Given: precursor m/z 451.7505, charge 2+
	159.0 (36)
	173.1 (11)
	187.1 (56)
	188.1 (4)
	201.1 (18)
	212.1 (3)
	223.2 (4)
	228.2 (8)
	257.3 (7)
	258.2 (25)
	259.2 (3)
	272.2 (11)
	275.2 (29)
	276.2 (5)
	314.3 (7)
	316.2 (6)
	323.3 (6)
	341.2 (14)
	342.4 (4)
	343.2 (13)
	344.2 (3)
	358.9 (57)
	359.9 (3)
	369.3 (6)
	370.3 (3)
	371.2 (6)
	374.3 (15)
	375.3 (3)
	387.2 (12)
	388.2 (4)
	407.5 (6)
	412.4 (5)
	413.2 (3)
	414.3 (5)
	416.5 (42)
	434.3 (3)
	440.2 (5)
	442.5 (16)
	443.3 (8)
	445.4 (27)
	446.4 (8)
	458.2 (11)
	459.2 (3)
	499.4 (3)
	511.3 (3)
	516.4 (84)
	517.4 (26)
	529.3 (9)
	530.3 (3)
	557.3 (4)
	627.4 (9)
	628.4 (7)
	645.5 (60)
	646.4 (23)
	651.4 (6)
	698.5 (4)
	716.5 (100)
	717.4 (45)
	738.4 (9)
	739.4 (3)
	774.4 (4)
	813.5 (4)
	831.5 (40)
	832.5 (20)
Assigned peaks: 275.2 (y2 +KK), 374.3 (y3 +V), 445.4 (y4 +A), 223.2 (y4(2+)), 516.4 (y5 +A), 645.5 (y6 +E), 323.3 (y6(2+)), 716.5 (y7 +A), 358.9 (y7(2+)), 831.5 (y8 +D), 416.5 (y8(2+)), 187.1 (b2 +AD), 258.2 (b3 +A), 387.2 (b4 +E), 458.2 (b5 +A), 529.3 (b6 +A), 257.3 (y2-H2O), 499.4 (y5-NH3), 627.4 (y6-H2O), 698.5 (y7-H2O), 813.5 (y8-H2O), 369.3 (b4-H2O), 440.2 (b5-H2O), 511.3 (b6-H2O), 738.4 (b8-H2O), 159.0 (a2), 375.3 (y3 iso1), 388.2 (b4 iso1), 446.4 (y4 iso1), 459.2 (b5 iso1), 517.4 (y5 iso1), 530.3 (b6 iso1), 646.4 (y6 iso1), 717.4 (y7 iso1), 832.5 (y8 iso1)
Candidate peptides:
- ADAEAAVKK, probability 0.99
Chemical formula: C38H67N11O14
Monoisotopic mass: 901.4869 Da
Precursor error: -0.5 ppm
Matched intensity: 80%
Bond coverage: 7 of 8
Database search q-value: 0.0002
Order taken from the database: none

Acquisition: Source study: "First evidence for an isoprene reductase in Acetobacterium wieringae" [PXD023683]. Sample conditions: organism: enrichment culture (Acetobacterium wieringae and Comamonas sp.); material: cells; medium: H2/bicarbonate minimal medium; treatment: no isoprene; time: 10 days. Digestion of the proteins employed trypsin. Peptides were fragmented with HCD and the spectra were recorded on Orbitrap Fusion Lumos. Fragment m/z values are accurate only to about 0.5.